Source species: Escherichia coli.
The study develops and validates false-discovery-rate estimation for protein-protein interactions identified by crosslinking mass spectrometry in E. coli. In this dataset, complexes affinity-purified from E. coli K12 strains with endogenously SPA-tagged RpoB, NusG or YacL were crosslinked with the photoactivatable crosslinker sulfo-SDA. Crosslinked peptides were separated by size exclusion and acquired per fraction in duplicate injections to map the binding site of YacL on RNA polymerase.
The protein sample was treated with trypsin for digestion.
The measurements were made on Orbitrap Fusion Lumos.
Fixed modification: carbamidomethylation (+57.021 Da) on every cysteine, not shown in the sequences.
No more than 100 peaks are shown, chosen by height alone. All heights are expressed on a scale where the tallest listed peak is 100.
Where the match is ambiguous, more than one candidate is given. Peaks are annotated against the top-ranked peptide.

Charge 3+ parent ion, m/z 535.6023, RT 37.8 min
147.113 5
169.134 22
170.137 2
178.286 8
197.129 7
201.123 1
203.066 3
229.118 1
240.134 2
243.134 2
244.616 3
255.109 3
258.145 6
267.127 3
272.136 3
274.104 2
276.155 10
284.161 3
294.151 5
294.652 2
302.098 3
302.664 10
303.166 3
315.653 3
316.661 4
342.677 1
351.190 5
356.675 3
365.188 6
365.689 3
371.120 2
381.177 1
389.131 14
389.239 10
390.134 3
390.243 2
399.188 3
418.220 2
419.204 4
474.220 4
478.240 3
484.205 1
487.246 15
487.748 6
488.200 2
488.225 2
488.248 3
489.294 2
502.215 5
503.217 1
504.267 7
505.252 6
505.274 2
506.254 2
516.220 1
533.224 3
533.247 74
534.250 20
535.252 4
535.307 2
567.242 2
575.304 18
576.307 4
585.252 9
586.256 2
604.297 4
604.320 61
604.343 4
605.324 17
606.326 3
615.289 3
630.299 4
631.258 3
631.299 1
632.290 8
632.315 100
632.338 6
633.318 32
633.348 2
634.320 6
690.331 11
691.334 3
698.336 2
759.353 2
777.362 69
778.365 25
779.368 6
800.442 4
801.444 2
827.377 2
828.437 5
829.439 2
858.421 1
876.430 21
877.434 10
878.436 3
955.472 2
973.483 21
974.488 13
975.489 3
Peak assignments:
147.11,y1
169.13,internal-VP-CO
170.14,internal-VP-CO iso1
197.13,internal-VP
201.12,internal-DI-CO
203.07,internal-SD
229.12,internal-DI
243.13,internal-IE
255.11,b2-NH3
258.15,y2-H2O
267.13,b4++
272.14,b2
274.10,internal-SDA
276.16,y2
284.16,internal-PVS
302.10,internal-DAD
316.66,b5++
356.68,b6-NH3++
365.19,b6++
365.69,b6++ iso1
389.13,internal-SDAD
389.24,y3
390.13,internal-SDAD iso1
390.24,y3 iso1
399.19,internal-PVSD
418.22,internal-RFN
419.20,b3
478.24,y9-H2O++
487.25,y9++
487.75,y9++ iso1
488.25,y9++ iso2
504.27,y4
505.25,a4
505.27,y4 iso1
506.25,a4 iso1
516.22,b4-NH3
533.25,b4
534.25,b4 iso1
535.25,b4 iso2
575.30,y5
576.31,y5 iso1
585.25,internal-PVSDAD
586.26,internal-PVSDAD iso1
604.32,a5
605.32,a5 iso1
606.33,a5 iso2
615.29,b5-NH3
632.32,b5
633.32,b5 iso1
634.32,b5 iso2
690.33,y6
691.33,y6 iso1
759.35,y7-H2O
777.36,y7
778.37,y7 iso1
779.37,y7 iso2
800.44,a7
801.44,a7 iso1
828.44,b7
829.44,b7 iso1
858.42,y8-H2O
876.43,y8
877.43,y8 iso1
878.44,y8 iso2
955.47,y9-H2O
973.48,y9
974.49,y9 iso1
975.49,y9 iso2
Candidate sequences: {"DRFNVPVSDADIEK": "very high, 99%"}
PTMs: none | Monoisotopic mass: 1603.7842 Da | Precursor mass error: +0.5 ppm | Share of listed intensity explained: 88% | Cleavages seen: 12 of 13 | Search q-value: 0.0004 | Species: Escherichia coli | Neutral mass: 1603.785 Da | Order not shown by the fragments: D1-R2